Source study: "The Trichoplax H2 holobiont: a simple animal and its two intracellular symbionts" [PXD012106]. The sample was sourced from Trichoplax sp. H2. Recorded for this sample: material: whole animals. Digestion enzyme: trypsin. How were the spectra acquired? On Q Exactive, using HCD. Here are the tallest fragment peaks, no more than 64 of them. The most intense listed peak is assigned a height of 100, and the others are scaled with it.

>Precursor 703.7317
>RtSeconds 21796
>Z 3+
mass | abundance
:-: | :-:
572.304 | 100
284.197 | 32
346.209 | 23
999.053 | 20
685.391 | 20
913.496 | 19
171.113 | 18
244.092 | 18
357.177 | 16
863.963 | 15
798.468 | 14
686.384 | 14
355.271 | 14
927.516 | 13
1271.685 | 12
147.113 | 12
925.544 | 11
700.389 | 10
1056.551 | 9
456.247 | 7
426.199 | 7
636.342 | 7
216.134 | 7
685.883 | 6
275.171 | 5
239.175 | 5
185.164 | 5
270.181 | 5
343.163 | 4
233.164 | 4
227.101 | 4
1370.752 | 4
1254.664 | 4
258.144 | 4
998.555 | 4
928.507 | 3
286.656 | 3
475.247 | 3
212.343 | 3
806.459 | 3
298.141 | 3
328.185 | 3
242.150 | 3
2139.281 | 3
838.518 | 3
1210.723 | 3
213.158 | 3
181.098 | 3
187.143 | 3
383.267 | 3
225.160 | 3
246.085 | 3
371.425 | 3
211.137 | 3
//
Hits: {"LGLVDQLVSKEELLPEAQK": 0.99}
Modifications: none
Chemical formula: C94H161N23O31
Theoretical neutral mass: 2108.1729 Da
Precursor neutral mass: 2108.173 Da
Order not shown by the fragments: Q6-L7
Marked peaks:
| m/z | ion |
|---|---|
| 147.113 | y(1) |
| 275.171 | y(2) |
| 346.209 | y(3) |
| 475.247 | y(4) |
| 572.304 | y(5) |
| 286.656 | y(5)++ |
| 685.391 | y(6) |
| 798.468 | y(7) |
| 927.516 | y(8) |
| 1056.551 | y(9) |
| 1271.685 | y(11) |
| 636.342 | y(11)++ |
| 1370.752 | y(12) |
| 685.883 | y(12)++ |
| 806.459 | y(14)++ |
| 863.963 | y(15)++ |
| 913.496 | y(16)++ |
| 998.555 | y(18)++ |
| 171.113 | b(2) |
| 284.197 | b(3) |
| 383.267 | b(4) |
| 838.518 | b(8) |
| 925.544 | b(9) |
| 258.144 | y(2)-NH3 |
| 1254.664 | y(11)-NH3 |
| 355.271 | a(4) |
| 185.164 | internal-LV-CO |
| 213.158 | internal-LV |
| 216.134 | internal-SK |
| 227.101 | internal-PE |
| 242.150 | internal-QL |
| 244.092 | internal-DQ |
| 270.181 | internal-GLV |
| 298.141 | internal-PEA |
| 328.185 | internal-LVD |
| 343.163 | internal-VDQ |
| 357.177 | internal-DQL |
| 426.199 | internal-PEAQ |
| 456.247 | internal-LVDQ |